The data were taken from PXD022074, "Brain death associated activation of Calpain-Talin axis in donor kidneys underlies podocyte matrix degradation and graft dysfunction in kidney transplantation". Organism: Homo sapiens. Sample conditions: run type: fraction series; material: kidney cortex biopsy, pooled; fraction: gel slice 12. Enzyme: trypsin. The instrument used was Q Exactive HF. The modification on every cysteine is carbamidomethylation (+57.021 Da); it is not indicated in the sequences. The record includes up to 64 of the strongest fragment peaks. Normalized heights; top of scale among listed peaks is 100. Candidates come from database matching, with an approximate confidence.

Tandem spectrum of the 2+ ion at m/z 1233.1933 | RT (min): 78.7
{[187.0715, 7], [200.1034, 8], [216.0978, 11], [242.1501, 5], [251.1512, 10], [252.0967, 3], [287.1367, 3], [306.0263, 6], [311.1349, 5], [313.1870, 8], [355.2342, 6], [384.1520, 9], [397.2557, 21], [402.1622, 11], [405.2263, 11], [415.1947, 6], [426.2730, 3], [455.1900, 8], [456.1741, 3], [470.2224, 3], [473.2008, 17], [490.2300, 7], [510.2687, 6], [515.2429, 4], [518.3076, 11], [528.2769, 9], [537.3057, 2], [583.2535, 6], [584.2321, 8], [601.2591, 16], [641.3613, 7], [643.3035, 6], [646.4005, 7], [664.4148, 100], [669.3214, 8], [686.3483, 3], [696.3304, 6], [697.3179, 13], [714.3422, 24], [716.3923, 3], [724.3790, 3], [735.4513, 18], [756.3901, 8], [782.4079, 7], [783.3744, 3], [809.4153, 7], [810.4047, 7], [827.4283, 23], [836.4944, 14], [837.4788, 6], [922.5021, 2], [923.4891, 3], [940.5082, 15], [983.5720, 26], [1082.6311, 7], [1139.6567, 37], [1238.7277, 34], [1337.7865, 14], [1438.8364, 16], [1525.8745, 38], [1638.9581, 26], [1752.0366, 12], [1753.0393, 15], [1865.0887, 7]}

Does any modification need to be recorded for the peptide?
No, none to report.

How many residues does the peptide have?
The peptide is 24 residues long.

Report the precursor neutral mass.
From (m/z − 1.00728) × 2 we get 2464.372 Da.

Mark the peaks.
187.0715 = b2+, 200.1034 = internal QA, 216.0978 = internal SQ, 242.1501 = internal QL, 251.1512 = internal LH, 287.1367 = internal SQA, 313.1870 = internal AQL, 355.2342 = internal QLL, 384.1520 = b4-H2O+, 397.2557 = y3+, 402.1622 = b4+, 405.2263 = internal PGLH, 415.1947 = internal SQAQ, 426.2730 = internal AQLL, 455.1900 = b5-H2O+, 456.1741 = b5-NH3+, 473.2008 = b5+, 518.3076 = internal PGLHL, 583.2535 = b6-H2O+, 584.2321 = b6-NH3+, 601.2591 = b6+, 664.4148 = y6+, 686.3483 = a7+, 696.3304 = b7-H2O+, 697.3179 = b7-NH3+, 714.3422 = b7+, 735.4513 = y7+, 809.4153 = b8-H2O+, 810.4047 = b8-NH3+, 827.4283 = b8+, 836.4944 = y8+, 922.5021 = b9-H2O+, 923.4891 = b9-NH3+, 940.5082 = b9+, 983.5720 = y9+, 1082.6311 = y10+, 1139.6567 = y11+, 1238.7277 = y12+, 1337.7865 = y13+, 1438.8364 = y14+, 1525.8745 = y15+, 1638.9581 = y16+, 1752.0366 = y17+, 1753.0393 = y17+ 13C

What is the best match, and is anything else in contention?
ADSQAQLLLSTVVGVFTAPGLHLK
Confidence: 99%